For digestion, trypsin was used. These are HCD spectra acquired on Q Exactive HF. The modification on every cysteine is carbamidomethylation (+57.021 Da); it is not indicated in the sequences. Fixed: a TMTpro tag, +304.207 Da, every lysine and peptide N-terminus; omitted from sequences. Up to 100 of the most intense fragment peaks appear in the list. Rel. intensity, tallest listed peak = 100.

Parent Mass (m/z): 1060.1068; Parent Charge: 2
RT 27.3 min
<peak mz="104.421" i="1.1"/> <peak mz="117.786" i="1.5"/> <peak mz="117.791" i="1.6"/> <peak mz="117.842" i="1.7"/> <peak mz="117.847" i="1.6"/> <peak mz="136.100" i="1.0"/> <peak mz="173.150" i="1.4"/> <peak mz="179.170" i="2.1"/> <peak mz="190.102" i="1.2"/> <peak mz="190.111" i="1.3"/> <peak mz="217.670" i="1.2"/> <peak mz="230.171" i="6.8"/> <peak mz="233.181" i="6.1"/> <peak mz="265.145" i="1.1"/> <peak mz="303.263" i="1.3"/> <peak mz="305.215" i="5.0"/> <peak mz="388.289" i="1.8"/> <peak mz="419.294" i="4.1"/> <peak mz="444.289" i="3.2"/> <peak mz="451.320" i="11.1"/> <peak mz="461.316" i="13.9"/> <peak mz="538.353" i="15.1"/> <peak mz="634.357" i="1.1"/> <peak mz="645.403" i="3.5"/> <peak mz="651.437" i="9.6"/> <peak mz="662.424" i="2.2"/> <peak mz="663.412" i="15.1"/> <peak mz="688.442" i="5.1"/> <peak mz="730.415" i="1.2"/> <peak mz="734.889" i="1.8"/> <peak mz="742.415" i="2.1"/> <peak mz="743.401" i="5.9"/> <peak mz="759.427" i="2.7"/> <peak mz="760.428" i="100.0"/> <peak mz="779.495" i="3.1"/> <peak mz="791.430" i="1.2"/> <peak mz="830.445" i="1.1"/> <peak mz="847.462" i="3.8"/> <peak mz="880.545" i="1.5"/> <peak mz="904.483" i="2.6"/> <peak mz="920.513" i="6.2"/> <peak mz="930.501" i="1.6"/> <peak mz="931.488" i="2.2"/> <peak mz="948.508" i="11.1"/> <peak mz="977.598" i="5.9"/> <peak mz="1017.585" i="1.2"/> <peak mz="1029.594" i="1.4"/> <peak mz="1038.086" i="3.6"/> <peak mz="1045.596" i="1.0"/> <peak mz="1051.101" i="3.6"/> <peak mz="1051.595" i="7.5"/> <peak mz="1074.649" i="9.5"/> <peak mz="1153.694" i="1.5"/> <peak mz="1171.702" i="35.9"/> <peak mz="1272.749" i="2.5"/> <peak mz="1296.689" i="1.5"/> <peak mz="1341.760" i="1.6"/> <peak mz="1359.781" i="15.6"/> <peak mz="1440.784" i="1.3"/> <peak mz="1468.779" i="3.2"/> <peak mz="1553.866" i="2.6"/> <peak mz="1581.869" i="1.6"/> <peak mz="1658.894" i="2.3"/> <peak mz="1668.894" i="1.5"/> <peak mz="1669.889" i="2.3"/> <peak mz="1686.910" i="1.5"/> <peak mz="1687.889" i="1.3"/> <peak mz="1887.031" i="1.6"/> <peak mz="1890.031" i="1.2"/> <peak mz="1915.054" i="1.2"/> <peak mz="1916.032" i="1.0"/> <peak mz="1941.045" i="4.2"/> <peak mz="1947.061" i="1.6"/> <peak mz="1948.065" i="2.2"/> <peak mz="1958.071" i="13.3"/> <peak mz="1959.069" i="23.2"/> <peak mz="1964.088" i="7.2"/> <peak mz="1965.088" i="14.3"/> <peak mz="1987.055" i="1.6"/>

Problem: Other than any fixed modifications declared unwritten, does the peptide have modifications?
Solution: Yes, the following: deamidation on N4.

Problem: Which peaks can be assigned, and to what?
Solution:
whole tag 305.215
y1 451.320
b1 461.316
y2 538.353
int. PPPTQL 634.357
b3 645.403
y3 651.437
b11^2+ 734.889
b4-H2O 742.415
b4-NH3 743.401
b4 760.428
y4 779.495
b12^2+ 791.430
b5 847.462
y5 880.545
a6 920.513
b6-H2O 930.501
b6-NH3 931.488
b6 948.508
y6 977.598
prec-H2O^2+ 1051.101
prec-NH3^2+ 1051.595
y7 1074.649
y8-H2O 1153.694
y8 1171.702
y9 1272.749
y10-H2O 1341.760
y10 1359.781
a11 1440.784
b11 1468.779
a12 1553.866
b12 1581.869
y13 1658.894
b13 1668.894
b13 isotope 1669.889

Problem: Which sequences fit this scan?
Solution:
#1 RPSN[+0.9840]STPPPTQLSK, near certain